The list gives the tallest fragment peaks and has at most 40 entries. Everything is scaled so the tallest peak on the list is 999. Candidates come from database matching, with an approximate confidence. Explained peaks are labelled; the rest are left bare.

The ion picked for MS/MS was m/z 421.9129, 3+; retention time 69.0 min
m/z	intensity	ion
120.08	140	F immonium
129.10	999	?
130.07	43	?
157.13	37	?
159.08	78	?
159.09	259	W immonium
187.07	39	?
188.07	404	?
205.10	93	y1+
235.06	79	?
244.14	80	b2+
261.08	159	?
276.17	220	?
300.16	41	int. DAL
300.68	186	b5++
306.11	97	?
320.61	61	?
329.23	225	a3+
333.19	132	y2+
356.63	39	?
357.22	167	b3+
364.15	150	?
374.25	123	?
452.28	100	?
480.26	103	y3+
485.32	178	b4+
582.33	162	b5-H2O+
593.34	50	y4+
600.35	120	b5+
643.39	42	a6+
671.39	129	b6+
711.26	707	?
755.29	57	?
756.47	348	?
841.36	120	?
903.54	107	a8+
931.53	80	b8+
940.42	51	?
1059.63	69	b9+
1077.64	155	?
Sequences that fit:
1. RSLKDALFKW, secure
Mods: none
Elemental formula: C60H94N16O14
Error: +2.6 ppm
Share of listed intensity explained: 37%
Precursor neutral mass: 1262.717 Da
Residues the ladder does not order: R1-S2

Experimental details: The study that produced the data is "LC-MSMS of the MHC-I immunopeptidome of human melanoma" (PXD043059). The biological source of the sample is Homo sapiens. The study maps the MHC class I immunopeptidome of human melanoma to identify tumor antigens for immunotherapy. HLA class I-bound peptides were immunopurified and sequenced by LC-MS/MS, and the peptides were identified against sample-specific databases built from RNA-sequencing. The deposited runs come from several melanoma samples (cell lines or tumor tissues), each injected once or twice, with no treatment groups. Sample conditions: extract: MHC class I immunoprecipitated peptides. Measurement was carried out with no protease digestion. The spectra were recorded on orbitrap.